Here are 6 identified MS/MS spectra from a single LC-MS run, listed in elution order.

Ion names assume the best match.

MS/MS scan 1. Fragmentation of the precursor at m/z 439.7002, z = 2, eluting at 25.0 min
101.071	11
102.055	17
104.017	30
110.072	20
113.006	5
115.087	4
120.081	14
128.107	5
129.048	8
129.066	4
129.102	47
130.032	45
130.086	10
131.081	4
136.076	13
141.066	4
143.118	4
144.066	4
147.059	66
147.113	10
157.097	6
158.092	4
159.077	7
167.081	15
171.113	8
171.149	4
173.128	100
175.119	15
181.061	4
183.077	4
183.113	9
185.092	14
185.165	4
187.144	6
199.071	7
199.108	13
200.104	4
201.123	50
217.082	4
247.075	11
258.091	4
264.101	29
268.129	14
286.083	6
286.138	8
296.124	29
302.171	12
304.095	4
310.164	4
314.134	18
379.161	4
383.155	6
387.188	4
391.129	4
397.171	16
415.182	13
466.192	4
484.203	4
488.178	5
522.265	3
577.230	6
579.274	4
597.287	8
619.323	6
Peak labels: E immonium = 102.055; a2 = 173.128; b2-H2O = 183.113; b2 = 201.123; y2 = 264.101; internal TPS-H2O = 268.129; internal TPS = 286.138; internal PSE-H2O = 296.124; b3 = 302.171; internal PSE = 314.134; internal SEC[+71.0371] = 391.129; internal TPSE = 415.182; internal PSEC[+71.0371] = 488.178; y5 = 577.230; b6-H2O = 597.287
Suggested sequence: TVTPSEC[+71.0371]A, 0.90

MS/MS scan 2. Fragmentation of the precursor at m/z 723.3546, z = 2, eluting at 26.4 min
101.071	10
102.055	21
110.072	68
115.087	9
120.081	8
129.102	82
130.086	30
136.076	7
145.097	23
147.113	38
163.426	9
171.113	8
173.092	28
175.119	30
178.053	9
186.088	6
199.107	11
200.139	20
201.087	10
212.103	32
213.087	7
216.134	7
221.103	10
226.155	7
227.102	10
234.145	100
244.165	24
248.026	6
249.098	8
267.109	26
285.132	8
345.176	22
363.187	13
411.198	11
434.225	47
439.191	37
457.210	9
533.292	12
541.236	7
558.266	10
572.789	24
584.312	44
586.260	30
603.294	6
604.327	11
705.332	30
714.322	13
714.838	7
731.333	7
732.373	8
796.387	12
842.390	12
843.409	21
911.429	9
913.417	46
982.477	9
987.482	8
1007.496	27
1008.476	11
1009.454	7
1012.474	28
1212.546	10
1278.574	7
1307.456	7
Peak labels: Q immonium = 101.071; E immonium = 102.055; H immonium = 110.072; F immonium = 120.081; y1-H2O = 129.102; y1-NH3 = 130.086; a2 = 145.097; y1 = 147.113; internal AV = 171.113; b2 = 173.092; internal AE = 201.087; y2-H2O = 216.134; y2 = 234.145; internal EH-H2O = 249.098; internal EH = 267.109; internal HF = 285.132; y3-H2O = 345.176; y3 = 363.187; a4 = 411.198; y4 = 434.225; b4 = 439.191; b8(2+) = 457.210; y5 = 533.292; a5 = 558.266; y10(2+) = 572.789; b5 = 586.260; y6 = 604.327; b6 = 714.322; precursor-NH3(2+) = 714.838; b7 = 842.390; y8-NH3 = 843.409; b8 = 913.417; b9 = 1012.474; b11 = 1212.546
Suggested sequence: TAEHFQQAVAESK, 0.99

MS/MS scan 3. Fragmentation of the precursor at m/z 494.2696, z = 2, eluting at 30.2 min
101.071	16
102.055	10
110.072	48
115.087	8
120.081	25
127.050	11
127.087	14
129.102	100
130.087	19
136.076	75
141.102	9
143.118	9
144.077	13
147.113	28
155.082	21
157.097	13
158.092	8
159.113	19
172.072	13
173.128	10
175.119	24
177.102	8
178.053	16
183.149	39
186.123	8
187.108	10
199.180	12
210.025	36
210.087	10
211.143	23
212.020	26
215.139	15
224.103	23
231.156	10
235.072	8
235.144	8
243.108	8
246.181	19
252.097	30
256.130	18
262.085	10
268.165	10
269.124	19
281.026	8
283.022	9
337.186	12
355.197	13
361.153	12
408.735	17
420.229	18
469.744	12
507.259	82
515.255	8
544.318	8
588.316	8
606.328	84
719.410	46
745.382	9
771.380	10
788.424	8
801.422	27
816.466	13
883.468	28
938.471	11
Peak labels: y1-H2O = 129.102; y1-NH3 = 130.087; a2 = 144.077; y1 = 147.113; b2 = 172.072; y2 = 246.181; b3-NH3 = 252.097; internal GPL = 268.165; b3 = 269.124; internal VSC[+71.0371] = 361.153; y7(2+) = 408.735; y3 = 420.229; y4 = 507.259; y5-H2O = 588.316; y5 = 606.328; y6 = 719.410; y7 = 816.466
Suggested sequence: NGPLVSC[+71.0371]VK, 0.90

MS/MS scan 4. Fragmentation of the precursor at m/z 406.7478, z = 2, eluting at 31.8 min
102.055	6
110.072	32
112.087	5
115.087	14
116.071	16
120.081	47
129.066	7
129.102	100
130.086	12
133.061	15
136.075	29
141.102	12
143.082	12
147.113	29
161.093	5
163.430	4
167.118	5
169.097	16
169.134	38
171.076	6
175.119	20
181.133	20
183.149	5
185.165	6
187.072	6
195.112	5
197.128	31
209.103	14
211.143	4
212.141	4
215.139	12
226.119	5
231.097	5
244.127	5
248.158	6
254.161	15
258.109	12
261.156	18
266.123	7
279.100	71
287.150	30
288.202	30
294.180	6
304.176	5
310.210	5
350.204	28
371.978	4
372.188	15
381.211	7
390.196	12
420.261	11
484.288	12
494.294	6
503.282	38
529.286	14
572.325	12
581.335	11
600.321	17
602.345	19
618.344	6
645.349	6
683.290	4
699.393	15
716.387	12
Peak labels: E immonium = 102.055; y1-H2O = 129.102; y1-NH3 = 130.086; y1 = 147.113; a2 = 183.149; b2 = 211.143; y2-NH3 = 244.127; y2 = 261.156; b3 = 310.210; y6(2+) = 350.204; y3-H2O = 372.188; y3 = 390.196; y4 = 503.282; y5 = 602.345; y6 = 699.393
Suggested sequence: LPVIENK, 0.98

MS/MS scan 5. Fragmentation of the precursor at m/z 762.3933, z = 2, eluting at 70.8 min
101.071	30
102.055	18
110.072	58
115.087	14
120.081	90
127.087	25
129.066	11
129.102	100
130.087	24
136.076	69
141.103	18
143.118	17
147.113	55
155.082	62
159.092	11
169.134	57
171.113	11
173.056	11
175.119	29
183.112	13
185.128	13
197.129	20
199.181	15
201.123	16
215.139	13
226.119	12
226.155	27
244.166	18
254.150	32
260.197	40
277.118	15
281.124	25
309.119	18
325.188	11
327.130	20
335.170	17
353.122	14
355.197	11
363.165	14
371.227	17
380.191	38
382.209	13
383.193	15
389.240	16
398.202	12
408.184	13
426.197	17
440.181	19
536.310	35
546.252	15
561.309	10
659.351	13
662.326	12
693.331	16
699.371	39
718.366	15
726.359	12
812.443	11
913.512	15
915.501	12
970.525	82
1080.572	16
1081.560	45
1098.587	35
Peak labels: Q immonium = 101.071; E immonium = 102.055; F immonium = 120.081; internal GP-CO = 127.087; y1-H2O = 129.102; y1-NH3 = 130.087; Y immonium = 136.076; y1 = 147.113; internal GP = 155.082; internal PV-CO = 169.134; b2 = 173.056; internal PV = 197.129; internal TI = 215.139; internal GPV = 254.150; y2 = 260.197; internal FE = 277.118; b4-H2O = 309.119; internal PVQ = 325.188; b4 = 327.130; y3-H2O = 371.227; internal GPVQ = 382.209; y3 = 389.240; a5 = 398.202; b5-H2O = 408.184; b5 = 426.197; internal YFE = 440.181; y4 = 536.310; y5 = 699.371; y7 = 913.512; y8 = 970.525; y9-H2O = 1080.572; y9-NH3 = 1081.560; y9 = 1098.587
Suggested sequence: GDGPVQGTIYFELK, 0.99

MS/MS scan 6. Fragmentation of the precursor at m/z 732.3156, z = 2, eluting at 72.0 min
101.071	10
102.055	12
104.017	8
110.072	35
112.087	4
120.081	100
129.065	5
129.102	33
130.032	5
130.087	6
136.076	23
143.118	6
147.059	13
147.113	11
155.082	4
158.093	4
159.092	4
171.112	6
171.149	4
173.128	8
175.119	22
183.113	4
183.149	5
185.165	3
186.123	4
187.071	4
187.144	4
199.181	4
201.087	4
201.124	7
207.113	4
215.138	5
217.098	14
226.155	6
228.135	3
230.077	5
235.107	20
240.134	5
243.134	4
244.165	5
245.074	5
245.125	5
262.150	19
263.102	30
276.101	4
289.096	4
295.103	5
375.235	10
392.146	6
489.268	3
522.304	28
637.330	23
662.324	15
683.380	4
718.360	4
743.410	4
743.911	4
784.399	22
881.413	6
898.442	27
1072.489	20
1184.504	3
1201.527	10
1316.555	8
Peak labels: E immonium = 102.055; R-NH3 immonium = 112.087; F immonium = 120.081; y1-NH3 = 158.093; internal IS-CO = 173.128; y1 = 175.119; internal IS-H2O = 183.113; internal IS = 201.124; a2 = 235.107; y2-NH3 = 245.125; y2 = 262.150; b2 = 263.102; internal C[+71.0371]N = 289.096; y3 = 375.235; b3 = 392.146; y4 = 522.304; y5 = 637.330; y6 = 784.399; y7-NH3 = 881.413; y7 = 898.442; y8 = 1072.489; y9-NH3 = 1184.504; y9 = 1201.527; y10 = 1316.555
Suggested sequence: FDEC[+71.0371]NFDFISR, 0.90

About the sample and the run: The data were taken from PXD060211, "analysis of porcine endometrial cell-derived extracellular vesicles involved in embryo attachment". Biological source: Sus scrofa domesticus. The sample: strain: primary endometrial cells; material: extracellular vesicles from cell culture medium; medium: DMEM without fetal bovine serum. Cleaved with trypsin. Instrument = Q Exactive.